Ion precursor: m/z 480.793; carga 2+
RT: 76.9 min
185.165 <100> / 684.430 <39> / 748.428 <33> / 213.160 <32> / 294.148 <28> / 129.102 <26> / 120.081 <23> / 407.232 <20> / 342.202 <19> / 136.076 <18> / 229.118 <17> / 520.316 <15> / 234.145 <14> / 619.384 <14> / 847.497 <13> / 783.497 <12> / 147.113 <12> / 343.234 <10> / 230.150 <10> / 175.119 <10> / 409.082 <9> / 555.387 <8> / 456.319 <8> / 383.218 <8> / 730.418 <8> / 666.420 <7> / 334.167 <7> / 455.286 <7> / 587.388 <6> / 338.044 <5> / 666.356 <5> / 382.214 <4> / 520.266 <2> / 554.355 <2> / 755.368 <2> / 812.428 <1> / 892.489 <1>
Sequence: IVEVLLM(ox)K
P(correct): 99%
Mods: oxidation on M7
Elemental formula: C44H81N9O12S
Intensity explained: 78%
Backbone bonds with an ion: 7 of 7
Precursor neutral mass: 959.571 Da
Marked peaks: 185.165 = a2, 684.430 = y6-CH4SO, 748.428 = y6, 213.160 = b2, 294.148 = y2, 129.102 = y1-H2O, 407.232 = y3, 342.202 = b3, 229.118 = int. VE, 520.316 = y4, 619.384 = y5, 847.497 = y7, 783.497 = y7-CH4SO, 147.113 = y1, 343.234 = y3-CH4SO, 230.150 = y2-CH4SO, 555.387 = y5-CH4SO, 456.319 = y4-CH4SO, 730.418 = y6-H2O, 455.286 = int. EVLL, 554.355 = b5

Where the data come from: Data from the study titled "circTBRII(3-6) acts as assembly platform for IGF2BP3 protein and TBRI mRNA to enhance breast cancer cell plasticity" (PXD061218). The specimen is from Homo sapiens. The sample: strain: MDA-MB-231; material: cell lysate; extract: RNA pull-down with biotinylated antisense probe, on-bead tryptic digest. Proteins were proteolysed with trypsin. MS/MS on Orbitrap Exploris 480, fragmentation by HCD.